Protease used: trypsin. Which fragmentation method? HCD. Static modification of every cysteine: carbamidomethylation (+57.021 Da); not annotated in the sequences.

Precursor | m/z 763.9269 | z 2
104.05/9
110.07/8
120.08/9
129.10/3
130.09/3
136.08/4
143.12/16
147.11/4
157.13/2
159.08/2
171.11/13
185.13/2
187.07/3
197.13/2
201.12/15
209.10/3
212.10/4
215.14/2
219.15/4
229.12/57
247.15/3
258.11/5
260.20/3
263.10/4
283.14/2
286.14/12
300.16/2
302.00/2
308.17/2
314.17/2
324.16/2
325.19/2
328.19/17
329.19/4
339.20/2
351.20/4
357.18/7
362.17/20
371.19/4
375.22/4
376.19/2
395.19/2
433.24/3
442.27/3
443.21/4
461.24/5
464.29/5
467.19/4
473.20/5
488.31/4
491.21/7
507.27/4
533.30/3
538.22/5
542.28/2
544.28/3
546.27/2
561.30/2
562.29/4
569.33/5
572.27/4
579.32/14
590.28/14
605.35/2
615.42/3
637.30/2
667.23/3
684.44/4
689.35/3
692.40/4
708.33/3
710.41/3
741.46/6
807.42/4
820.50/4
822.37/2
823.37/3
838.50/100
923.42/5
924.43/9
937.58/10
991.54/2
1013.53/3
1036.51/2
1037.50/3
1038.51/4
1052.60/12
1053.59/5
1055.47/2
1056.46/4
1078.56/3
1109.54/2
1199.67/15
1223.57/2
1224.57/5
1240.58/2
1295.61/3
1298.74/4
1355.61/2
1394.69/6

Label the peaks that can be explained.
120.08 = F immonium, 129.10 = y(1)-H2O, 130.09 = y(1)-NH3, 147.11 = y(1), 197.13 = int. VP, 201.12 = a(2), 219.15 = int. VF-CO, 229.12 = b(2), 247.15 = int. VF, 260.20 = y(2), 263.10 = int. FD, 328.19 = b(3), 351.20 = int. VPGP, 362.17 = int. VFD, 375.22 = y(3), 376.19 = int. EVF, 461.24 = int. VFDV, 464.29 = int. PGPVL, 488.31 = y(4), 491.21 = int. EVFD, 572.27 = b(5)-H2O, 579.32 = int. PGPVLD, 590.28 = b(5), 684.44 = y(6), 689.35 = b(6), 741.46 = y(7), 820.50 = y(8)-H2O, 838.50 = y(8), 937.58 = y(9), 1052.60 = y(10), 1199.67 = y(11), 1298.74 = y(12)

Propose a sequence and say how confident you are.
- VEVFDVPGPVLDLK (confidence 99%)